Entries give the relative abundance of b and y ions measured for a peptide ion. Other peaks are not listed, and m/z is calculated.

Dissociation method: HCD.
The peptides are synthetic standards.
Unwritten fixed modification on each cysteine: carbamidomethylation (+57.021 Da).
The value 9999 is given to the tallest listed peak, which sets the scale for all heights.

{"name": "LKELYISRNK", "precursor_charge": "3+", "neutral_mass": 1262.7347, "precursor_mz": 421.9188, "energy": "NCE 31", "mass_to_charge": [131.081,147.113,242.186,252.648,261.156,309.190,371.229,390.722,417.257,447.264,484.313,504.289,511.785,559.322,575.833,617.373,647.376,780.436,893.520,1022.563], "h": [100,5297,1400,400,700,1000,1700,3000,800,1999,600,9999,5497,300,5898,5698,1300,5200,1999,1100], "ann": ["y2²⁺","y1","b2","y4²⁺","y2","y5²⁺","b3","y6²⁺","y3","y7²⁺","b4","y4","y8²⁺","b9²⁺","y9²⁺","y5","b5","y6","y7","y8"]}

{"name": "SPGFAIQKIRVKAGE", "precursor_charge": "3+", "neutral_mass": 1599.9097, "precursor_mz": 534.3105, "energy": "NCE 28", "mass_to_charge": [185.092,242.114,389.182,514.814,571.356,606.875,680.409,708.920,757.446], "h": [1818,909,455,909,1818,5454,2273,9999,909], "ann": ["b2","b3","b4","y9²⁺","y10²⁺","y11²⁺","y12²⁺","y13²⁺","y14²⁺"]}

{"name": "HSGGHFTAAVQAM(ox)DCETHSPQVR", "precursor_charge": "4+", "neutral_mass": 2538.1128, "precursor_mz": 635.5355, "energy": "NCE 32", "mass_to_charge": [175.119,225.098,238.604,312.138,362.662,398.180,433.699,476.200,483.233,499.299,547.262,557.259,586.331,606.251,614.772,688.290,723.390,723.809,724.316,787.838,824.437,837.372,866.390,872.891,958.933,965.459,1228.537], "h": [1200,700,3300,3501,5600,6699,9999,5200,1100,6201,1300,1000,5297,900,2500,2400,2800,5800,2800,3899,3200,1100,1300,3000,1400,1100,1000], "ann": ["y1","b2","b5²⁺","b6²⁺","b7²⁺","b8²⁺","b9²⁺","b5","b10²⁺","y4","b11²⁺","y9²⁺","y5","b17³⁺","y10²⁺","y11²⁺","y6","y12²⁺","b7","y13²⁺","y7","y14²⁺","b9","y15²⁺","y17²⁺","b10","y10"]}

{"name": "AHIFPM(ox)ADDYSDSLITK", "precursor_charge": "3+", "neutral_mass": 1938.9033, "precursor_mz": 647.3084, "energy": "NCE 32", "mass_to_charge": [147.113,209.103,248.160,283.658,322.187,357.176,361.245,382.213,392.694,450.208,463.745,469.256,474.329,507.721,561.361,566.309,632.769,676.388,713.344,736.335,763.420,784.381,899.408,926.483,1014.435,1041.510,1156.537,1177.498,1227.574], "h": [1100,4099,3899,3899,5898,3601,1999,200,500,300,400,9999,600,300,2500,1000,100,2800,3401,500,8197,800,300,2800,2300,2500,1300,200,800], "ann": ["y1","b2","y2","b5²⁺","b3","b6²⁺","y3","y7²⁺","b7²⁺","b8²⁺","y8²⁺","b4","y4","b9²⁺","y5","b5","b11²⁺","y6","b6","y13²⁺","y7","b7","b8","y8","b9","y9","y10","b10","y11"]}